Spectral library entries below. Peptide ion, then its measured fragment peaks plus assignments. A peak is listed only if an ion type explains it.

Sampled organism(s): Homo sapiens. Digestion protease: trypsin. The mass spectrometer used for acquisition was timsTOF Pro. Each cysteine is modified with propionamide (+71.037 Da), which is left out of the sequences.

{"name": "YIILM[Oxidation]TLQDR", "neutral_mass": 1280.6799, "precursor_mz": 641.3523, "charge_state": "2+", "x": [249.162, 277.156, 290.145, 374.213, 381.184, 390.240, 418.206, 531.290, 614.332, 632.334, 715.375, 761.361, 779.373, 828.457, 874.443, 892.453, 941.539, 1005.535, 1054.630], "I": [3701, 1860, 645, 490, 677, 1475, 1597, 1747, 587, 5532, 4817, 476, 6592, 5874, 2313, 9189, 6465, 10000, 452], "label": ["a2", "b2", "y2", "int ILM[Oxidation]", "y6-H2O^2", "b3", "y3", "y4", "y5-H2O", "y5", "y6-CH4SO", "y6-H2O", "y6", "y7-CH4SO", "y7-H2O", "y7", "y8-CH4SO", "y8", "y9-CH4SO"]}
Probability correct: 0.99

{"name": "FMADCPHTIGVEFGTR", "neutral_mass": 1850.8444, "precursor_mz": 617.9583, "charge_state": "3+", "x": [235.120, 251.125, 487.697, 549.793, 592.276, 598.314, 598.818, 607.324, 609.300, 685.837, 742.853, 751.862, 752.361, 765.386, 878.471, 979.521, 1116.581, 1213.620, 1387.678, 1555.743, 1573.747, 1686.780, 1704.791, 1851.863], "I": [435, 1328, 316, 418, 373, 294, 382, 1986, 1063, 298, 386, 1877, 2225, 3560, 1771, 2446, 1846, 1829, 2795, 1669, 10000, 1019, 4998, 956], "label": ["int PH", "a2", "b8^2", "y10-H2O^2", "y5-NH3", "y11-H2O^2", "y11-NH3^2", "y11^2", "y5", "y12-NH3^2", "y13-H2O^2", "y13^2", "y13^2 isotope", "y7", "y8", "y9", "y10", "y11", "y12", "y14-H2O", "y14", "y15-H2O", "y15", "prec"]}
Probability correct: 0.99

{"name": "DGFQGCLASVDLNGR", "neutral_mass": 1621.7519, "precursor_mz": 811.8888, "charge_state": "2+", "x": [459.270, 505.204, 574.292, 673.368, 760.398, 792.342, 802.876, 831.431, 863.370, 944.514, 1118.556, 1175.580, 1303.640], "I": [1415, 1984, 5926, 3038, 8007, 1786, 3507, 9090, 1732, 6237, 2270, 10000, 6072], "label": ["y4", "b5", "y5", "y6", "y7", "b7", "prec-H2O^2", "y8", "b8", "y9", "y10", "y11", "y12"]}
Probability correct: 0.99

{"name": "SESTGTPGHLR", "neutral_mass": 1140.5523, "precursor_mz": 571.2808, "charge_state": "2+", "x": [217.081, 462.182, 463.248, 579.339, 680.381, 737.404, 838.447, 925.489], "I": [455, 426, 459, 10000, 1027, 5352, 2333, 3765], "label": ["b2", "b5", "y9^2", "y5", "y6", "y7", "y8", "y9"]}
Probability correct: 0.99